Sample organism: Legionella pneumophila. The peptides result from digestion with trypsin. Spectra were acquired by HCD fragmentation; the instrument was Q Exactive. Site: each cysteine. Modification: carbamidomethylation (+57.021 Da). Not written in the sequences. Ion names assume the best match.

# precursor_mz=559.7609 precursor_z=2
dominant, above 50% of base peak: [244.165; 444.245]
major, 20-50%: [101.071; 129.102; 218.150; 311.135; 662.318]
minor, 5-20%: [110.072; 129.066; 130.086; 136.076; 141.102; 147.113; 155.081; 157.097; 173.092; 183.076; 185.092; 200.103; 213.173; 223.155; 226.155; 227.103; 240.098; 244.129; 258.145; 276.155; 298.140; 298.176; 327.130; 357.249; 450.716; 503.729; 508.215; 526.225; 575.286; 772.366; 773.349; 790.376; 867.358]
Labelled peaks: y1+ +K (147.113), y2+ +A (218.150), y4+ +PE (444.245), y5+ +M (575.286), y6+ +S (662.318), y7+ +Q (790.376), y1-H2O+ (129.102), y1-NH3+ (130.086), y7-H2O+ (772.366), y7-NH3+ (773.349), y8-H2O++ (450.716), b2-H2O+ (183.076), b3-H2O+ (311.135), b5-H2O+ (526.225), a2+ (173.092), internal AQ (200.103), internal PE (227.103), internal PEA (298.140), immonium Q (101.071)
Candidate sequences:
* EAQQSMPEAK: confident, 99%
Modifications: none | Molecular formula: C45H75N13O18S | Precursor mass error: -0.1 ppm | Share of listed intensity explained: 57% | Bonds covered: 6 of 9 | Stretches of unproven order: E1-Q3, P7-E8